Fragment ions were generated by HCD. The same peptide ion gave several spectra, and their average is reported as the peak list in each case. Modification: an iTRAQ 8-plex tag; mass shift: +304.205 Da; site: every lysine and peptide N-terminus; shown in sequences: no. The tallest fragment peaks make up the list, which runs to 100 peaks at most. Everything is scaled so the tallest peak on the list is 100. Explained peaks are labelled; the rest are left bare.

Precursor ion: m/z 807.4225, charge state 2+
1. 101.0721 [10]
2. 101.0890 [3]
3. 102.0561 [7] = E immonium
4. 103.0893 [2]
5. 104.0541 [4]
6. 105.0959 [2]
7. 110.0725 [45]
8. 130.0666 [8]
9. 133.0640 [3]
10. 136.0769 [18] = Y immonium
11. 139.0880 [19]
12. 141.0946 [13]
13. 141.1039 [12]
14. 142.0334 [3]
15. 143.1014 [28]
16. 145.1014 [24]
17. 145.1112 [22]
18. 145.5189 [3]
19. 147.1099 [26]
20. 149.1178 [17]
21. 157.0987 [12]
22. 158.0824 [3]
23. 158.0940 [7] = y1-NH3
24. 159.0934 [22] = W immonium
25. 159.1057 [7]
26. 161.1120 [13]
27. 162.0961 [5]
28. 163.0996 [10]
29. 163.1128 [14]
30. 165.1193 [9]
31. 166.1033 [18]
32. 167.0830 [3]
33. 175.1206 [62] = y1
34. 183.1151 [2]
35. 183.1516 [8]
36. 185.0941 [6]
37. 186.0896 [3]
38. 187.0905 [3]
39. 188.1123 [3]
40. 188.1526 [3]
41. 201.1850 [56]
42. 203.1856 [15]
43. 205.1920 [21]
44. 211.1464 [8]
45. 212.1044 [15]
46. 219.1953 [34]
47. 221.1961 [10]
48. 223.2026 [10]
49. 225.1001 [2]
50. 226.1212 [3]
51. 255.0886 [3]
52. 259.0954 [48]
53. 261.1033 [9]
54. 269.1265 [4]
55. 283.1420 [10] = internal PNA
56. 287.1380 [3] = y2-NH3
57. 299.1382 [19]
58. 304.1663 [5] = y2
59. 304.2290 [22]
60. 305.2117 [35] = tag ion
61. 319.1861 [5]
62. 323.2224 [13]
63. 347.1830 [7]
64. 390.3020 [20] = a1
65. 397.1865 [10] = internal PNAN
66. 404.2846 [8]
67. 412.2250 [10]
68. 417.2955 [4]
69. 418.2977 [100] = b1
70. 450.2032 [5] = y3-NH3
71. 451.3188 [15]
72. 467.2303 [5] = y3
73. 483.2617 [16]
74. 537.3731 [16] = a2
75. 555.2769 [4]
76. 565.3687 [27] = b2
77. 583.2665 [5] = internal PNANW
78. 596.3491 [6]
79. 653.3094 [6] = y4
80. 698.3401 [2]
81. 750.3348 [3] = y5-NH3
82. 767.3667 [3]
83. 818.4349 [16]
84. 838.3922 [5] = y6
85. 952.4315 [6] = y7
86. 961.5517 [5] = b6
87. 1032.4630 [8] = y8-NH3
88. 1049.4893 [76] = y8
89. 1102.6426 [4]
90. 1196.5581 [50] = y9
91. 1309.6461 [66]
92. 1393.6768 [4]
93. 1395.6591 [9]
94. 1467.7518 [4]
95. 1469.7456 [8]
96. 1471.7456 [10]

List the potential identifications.
#1 LFPNANWYER (confidence 99%)

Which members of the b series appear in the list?
b1, b2 and b6.

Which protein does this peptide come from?
NADH-quinone oxidoreductase subunit C/D (nuoC, P33599), residues 126 to 135.

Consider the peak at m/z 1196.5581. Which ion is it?
The ion observed at m/z 1196.5581 is y9. It represents the last 9 residues (FPNANWYER), charge 1+.